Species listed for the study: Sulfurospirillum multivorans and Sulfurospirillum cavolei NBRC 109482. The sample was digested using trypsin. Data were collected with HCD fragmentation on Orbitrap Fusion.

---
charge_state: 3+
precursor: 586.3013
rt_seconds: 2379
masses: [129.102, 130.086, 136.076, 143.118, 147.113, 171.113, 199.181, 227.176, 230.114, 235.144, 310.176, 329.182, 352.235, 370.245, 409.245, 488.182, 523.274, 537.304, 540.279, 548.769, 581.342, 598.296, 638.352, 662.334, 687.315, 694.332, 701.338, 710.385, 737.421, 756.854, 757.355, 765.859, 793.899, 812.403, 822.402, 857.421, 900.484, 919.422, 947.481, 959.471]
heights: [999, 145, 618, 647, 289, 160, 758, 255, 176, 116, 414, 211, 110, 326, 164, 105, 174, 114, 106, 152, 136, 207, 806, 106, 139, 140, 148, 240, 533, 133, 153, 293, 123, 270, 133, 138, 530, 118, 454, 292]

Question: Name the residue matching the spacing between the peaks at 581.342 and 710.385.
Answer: Peak-to-peak difference 129.043; matches glutamate (E), residue mass 129.043.

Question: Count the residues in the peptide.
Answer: Its length is 15 residues.

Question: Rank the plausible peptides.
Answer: GLKAPNEM[Oxidation]YVTQVYK
Chance of being right: 99%
Other contenders: none found

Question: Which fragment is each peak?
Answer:
ion	m/z
y1	147.113
y2	310.176
y3	409.245
y4	537.304
y5	638.352
y6	737.421
y7	900.484
y11++	694.332
y13++	793.899
b2	171.113
b4	370.245
b6	581.342
b7	710.385
b8	857.421
y1-H2O	129.102
y1-NH3	130.086
y11-CH4SO++	662.334
b4-H2O	352.235
a2	143.118
internal TQ	230.114
internal VTQ	329.182
internal PNEM[Oxidation]	488.182
imm. Y	136.076

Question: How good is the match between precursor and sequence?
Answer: Against the calculated m/z of 586.3028, the error is -2.6 ppm.

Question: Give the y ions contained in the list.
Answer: y1, y2, y3, y4, y5, y6, y7, y11 and y13.

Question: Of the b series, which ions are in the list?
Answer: b2, b4, b6, b7 and b8.